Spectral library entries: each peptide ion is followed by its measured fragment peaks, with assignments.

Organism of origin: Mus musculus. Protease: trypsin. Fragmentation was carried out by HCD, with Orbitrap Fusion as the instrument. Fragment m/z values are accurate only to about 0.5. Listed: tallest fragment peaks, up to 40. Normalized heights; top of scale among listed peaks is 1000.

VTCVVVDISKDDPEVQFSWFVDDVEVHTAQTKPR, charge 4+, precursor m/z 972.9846
1308.8 281
1275.7 201 b12 13C
1274.6 310 b12
1230.7 259 y32(3+)
1166.6 342 y10
1163.3 485 y30(3+)
1146.8 319
1145.8 491 y19(2+)
1137.7 411
1130.2 953 y29(3+) or b30(3+)
1098.3 347
1097.3 587
1082.2 954
1081.5 426 y18(2+)
1021.0 399 y26(3+)
1008.3 945 y17(2+)
999.6 394
965.2 718
964.5 406 y16(2+)
939.5 344 y8 13C
938.6 679 y8
872.7 640
871.7 1000 y15(2+)
808.5 194
801.5 427 y7
799.1 233
798.0 552 y14(2+)
758.4 223 y19-18(3+) or y19-17(3+)
751.1 291 b14(2+)
748.6 344 y13(2+)
700.4 209 y6
691.1 228 y12(2+)
629.4 241 y5
502.3 473 b5
403.2 570 b4
375.2 285 a4
304.2 234 b3
286.1 247 b3-18
201.1 292 b2
159.0 213 imm. W
Est. probability: 99%

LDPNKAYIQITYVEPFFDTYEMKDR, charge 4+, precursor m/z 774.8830
1449.7 106 y11 13C
1448.6 133 y11
1205.5 88 y9 13C
1204.6 109 y9
1058.5 81 y8 13C
1057.4 132 y8
1044.6 88 b9 13C
1043.5 133 b9
1027.7 106 y16(2+)
972.0 112
971.2 333 y15(2+)
957.1 148 y23(3+)
942.5 118 y7
921.6 104
920.7 263 y14(2+)
855.7 83
840.2 86
839.1 298 y13(2+)
816.4 73
815.4 166
802.5 109 b7
789.6 205 y12(2+)
780.6 313 y12-18(2+)
726.0 291
725.1 1000 y11(2+)
687.4 85
676.5 75 y10(2+)
522.4 94 b9(2+)
507.1 84
408.4 179
364.2 73
265.1 117
237.1 130
235.2 102
229.1 211 b2
217.2 73
201.1 184 a2
183.1 77
175.1 94 y1
136.1 226 imm. Y
Est. probability: 99%